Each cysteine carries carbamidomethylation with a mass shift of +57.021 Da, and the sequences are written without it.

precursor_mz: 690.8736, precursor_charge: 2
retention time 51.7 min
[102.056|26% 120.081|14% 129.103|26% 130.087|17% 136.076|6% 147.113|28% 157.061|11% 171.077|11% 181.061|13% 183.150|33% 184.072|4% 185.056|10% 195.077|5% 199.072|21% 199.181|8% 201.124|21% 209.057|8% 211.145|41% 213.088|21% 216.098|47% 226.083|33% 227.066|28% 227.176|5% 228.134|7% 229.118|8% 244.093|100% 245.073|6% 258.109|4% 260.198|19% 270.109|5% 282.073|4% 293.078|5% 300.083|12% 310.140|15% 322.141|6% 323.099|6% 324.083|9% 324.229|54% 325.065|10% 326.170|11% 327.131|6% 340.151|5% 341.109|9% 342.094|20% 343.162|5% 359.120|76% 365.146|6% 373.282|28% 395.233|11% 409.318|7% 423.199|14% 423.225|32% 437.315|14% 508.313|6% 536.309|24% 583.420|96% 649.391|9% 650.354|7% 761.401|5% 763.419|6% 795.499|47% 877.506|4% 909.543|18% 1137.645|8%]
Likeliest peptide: NEDINPDPILLK, 0.99
Mods: none
Chemical formula: C61H101N15O21
Calculated monoisotopic mass: 1379.7296 Da
Mass error: +2.2 ppm
Intensity explained: 80%
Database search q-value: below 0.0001
Source protein: Glutamate--tRNA ligase (gltX, A0AA87NMK8)
Measured neutral mass: 1379.733 Da
Order taken from the database: N1-E2, P6-D7, P8-I9
Peak identities: {"imm(E)": 102.056, "y1-H2O": 129.103, "y1-NH3": 130.087, "y1": 147.113, "int PI-CO": 183.150, "int IL-CO": 199.181, "int DI-CO": 201.124, "int PI": 211.145, "int PD": 213.088, "a2": 216.098, "b2-H2O": 226.083, "b2-NH3": 227.066, "int IL": 227.176, "int IN": 228.134, "int DI": 229.118, "b2": 244.093, "y2": 260.198, "int PDP": 310.140, "int PIL": 324.229, "int DPI": 326.170, "int NPD": 327.131, "b3-H2O": 341.109, "b3-NH3": 342.094, "int DIN": 343.162, "b3": 359.120, "y3": 373.282, "int PDPI": 423.225, "int PILL": 437.315, "int PDPIL": 536.309, "y5": 583.420, "int PDPILL": 649.391, "y7": 795.499, "y8": 909.543, "y10": 1137.645}

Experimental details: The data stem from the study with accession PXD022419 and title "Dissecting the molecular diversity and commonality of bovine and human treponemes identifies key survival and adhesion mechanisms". For digestion, trypsin was used. Instrument: Q Exactive.